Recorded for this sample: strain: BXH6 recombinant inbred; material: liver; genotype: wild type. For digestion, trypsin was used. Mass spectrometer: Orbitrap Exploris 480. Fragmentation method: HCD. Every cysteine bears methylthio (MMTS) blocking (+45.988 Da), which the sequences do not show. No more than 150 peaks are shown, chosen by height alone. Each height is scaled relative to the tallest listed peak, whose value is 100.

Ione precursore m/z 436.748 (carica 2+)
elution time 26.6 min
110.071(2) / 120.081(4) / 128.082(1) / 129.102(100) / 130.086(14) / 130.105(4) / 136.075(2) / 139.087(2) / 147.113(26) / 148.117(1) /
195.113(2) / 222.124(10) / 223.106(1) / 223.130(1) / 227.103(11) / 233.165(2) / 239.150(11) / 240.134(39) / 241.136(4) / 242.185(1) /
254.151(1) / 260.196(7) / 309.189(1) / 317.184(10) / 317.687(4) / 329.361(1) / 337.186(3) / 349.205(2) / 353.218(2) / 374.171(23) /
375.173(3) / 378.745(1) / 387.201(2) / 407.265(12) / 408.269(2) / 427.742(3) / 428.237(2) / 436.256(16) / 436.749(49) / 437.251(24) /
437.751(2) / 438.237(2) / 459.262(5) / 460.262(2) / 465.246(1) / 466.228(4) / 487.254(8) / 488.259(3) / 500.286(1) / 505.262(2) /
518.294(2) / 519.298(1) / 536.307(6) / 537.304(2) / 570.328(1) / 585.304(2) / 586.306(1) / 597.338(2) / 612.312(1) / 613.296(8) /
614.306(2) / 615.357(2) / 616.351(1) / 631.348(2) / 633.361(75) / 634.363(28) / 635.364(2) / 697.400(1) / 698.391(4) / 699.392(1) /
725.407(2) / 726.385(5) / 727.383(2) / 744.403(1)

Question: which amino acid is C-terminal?
It is lysine (K).

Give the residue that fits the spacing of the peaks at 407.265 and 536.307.
The residue matching the gap of 129.042 is glutamate (E), residue mass 129.043.

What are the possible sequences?
1. [Gln->pyro-Glu]-QKPEFLK 99%

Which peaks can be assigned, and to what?
mz,ion
147.113,y1
260.196,y2
407.265,y3
536.307,y4
633.361,y5
317.184,y5^2+
240.134,b2
337.186,b3
466.228,b4
613.296,b5
726.385,b6
129.102,y1-H2O
130.086,y1-NH3
242.185,y2-H2O
518.294,y4-H2O
222.124,b2-H2O
223.106,b2-NH3
309.189,a3
438.237,a4
585.304,a5
698.391,a6
427.742,p-H2O^2+
428.237,p-NH3^2+
436.749,p^2+
227.103,int PE
374.171,int PEF
487.254,int PEFL
120.081,imm F
130.105,y1-H2O M+1
148.117,y1 M+1
223.130,b2-H2O M+1
241.136,b2 M+1
317.687,y5^2+ M+1
375.173,int PEF M+1
408.269,y3 M+1
437.251,p^2+ M+1
437.751,p^2+ M+2
488.259,int PEFL M+1
519.298,y4-H2O M+1
586.306,a5 M+1
634.363,y5 M+1
635.364,y5 M+2
699.392,a6 M+1
727.383,b6 M+1

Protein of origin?
Glutathione S-transferase Mu 1 (Gstm1, P04905), residues 123 to 129; the same sequence is also encoded elsewhere (other genes: 3).